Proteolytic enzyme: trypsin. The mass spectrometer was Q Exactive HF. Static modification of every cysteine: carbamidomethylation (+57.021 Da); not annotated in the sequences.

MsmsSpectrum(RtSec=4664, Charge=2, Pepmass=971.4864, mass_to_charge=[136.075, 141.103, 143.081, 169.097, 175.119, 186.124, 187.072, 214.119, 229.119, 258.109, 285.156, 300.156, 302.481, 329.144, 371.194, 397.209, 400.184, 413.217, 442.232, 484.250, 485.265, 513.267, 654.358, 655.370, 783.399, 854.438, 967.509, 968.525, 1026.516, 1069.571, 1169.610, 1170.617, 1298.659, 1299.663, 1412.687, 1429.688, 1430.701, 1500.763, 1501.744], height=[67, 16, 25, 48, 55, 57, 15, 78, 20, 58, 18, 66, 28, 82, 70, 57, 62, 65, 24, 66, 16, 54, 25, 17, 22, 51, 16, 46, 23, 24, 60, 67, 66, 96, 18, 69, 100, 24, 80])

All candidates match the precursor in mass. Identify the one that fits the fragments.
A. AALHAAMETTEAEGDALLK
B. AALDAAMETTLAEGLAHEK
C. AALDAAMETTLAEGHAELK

Candidate B.

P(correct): 0.99
Explained peaks: y13 M+1 at 1430.701; y12 M+1 at 1299.663; b4 at 371.194; y13 at 1429.688; y11 M+1 at 1170.617; y12 at 1298.659; y4 at 484.250; internal ALD at 300.156; y3 at 413.217; y11 at 1169.610; internal DAA at 258.109; b6 at 513.267; y8 at 854.438; b2 at 143.081; y6 at 654.358; b5 at 442.232; y14 at 1500.763; y7 at 783.399; y13-NH3 at 1412.687; y9 at 967.509